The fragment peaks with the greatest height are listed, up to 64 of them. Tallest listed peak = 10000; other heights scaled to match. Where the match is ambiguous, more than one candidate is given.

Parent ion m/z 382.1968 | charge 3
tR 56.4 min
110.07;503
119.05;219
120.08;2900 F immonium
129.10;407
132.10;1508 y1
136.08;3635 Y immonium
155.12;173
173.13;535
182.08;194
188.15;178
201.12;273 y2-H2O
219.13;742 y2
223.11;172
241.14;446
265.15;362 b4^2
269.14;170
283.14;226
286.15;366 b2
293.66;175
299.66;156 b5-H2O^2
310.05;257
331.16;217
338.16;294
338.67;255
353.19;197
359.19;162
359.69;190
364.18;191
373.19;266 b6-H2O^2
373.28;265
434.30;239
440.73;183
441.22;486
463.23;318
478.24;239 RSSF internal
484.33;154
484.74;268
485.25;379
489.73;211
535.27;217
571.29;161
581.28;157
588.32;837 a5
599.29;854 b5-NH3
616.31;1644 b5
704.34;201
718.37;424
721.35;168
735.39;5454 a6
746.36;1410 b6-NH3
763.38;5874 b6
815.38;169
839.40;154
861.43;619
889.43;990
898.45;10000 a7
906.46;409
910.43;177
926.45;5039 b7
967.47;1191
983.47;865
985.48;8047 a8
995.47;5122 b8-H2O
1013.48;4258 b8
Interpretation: RERSSFYSL
Confidence in the match: 99%
Modified residues: none; Chemical formula: C50H77N15O16; Theoretical neutral mass: 1143.5673 Da; Mass error: +1.1 ppm; Intensity explained: 81%; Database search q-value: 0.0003; Protein: Nuclear pore complex protein Nup133 (NUP133, Q8WUM0); Taxon: Homo sapiens; Residues whose order the peaks leave open: R1-E2, R3-S4

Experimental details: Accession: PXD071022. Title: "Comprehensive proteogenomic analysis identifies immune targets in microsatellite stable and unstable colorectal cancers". The sample was prepared from Homo sapiens. The sample: material: primary tumor tissue (large intestine); clinical group: colorectal adenocarcinoma; extract: HLA class I peptides (W6/32 immunoprecipitation). Take into account that no protease digestion was applied to these peptides. MS used: Orbitrap Ascend.